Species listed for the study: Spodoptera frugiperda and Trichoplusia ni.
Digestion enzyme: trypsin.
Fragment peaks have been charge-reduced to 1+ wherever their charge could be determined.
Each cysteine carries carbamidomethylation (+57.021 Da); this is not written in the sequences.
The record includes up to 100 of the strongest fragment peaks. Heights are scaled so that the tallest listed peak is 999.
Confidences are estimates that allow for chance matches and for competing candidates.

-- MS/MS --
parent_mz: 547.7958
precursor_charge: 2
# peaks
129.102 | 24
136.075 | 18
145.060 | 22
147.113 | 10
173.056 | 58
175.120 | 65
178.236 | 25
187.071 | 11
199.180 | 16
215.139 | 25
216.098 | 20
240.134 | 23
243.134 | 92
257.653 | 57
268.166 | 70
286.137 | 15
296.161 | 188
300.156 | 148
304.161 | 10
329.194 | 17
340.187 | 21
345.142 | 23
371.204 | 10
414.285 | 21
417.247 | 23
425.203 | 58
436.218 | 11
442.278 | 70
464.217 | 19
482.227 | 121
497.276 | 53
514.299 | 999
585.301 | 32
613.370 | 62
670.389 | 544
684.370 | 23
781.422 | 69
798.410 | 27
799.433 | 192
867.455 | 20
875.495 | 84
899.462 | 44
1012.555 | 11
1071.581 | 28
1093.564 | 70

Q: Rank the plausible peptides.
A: [Gln->pyro-Glu]-QALEGVPLER (0.99)

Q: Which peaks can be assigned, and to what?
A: y1+ 175.120 | internal EG 187.071 | internal LE-CO 215.139 | internal LE 243.134 | a3+ 268.166 | b3+ 296.161 | internal LEG 300.156 | y2+ 304.161 | internal PLE 340.187 | y3+ 417.247 | b4+ 425.203 | b5-H2O+ 464.217 | b5+ 482.227 | y4-NH3+ 497.276 | y4+ 514.299 | y5+ 613.370 | y6+ 670.389 | y7-H2O+ 781.422 | y7+ 799.433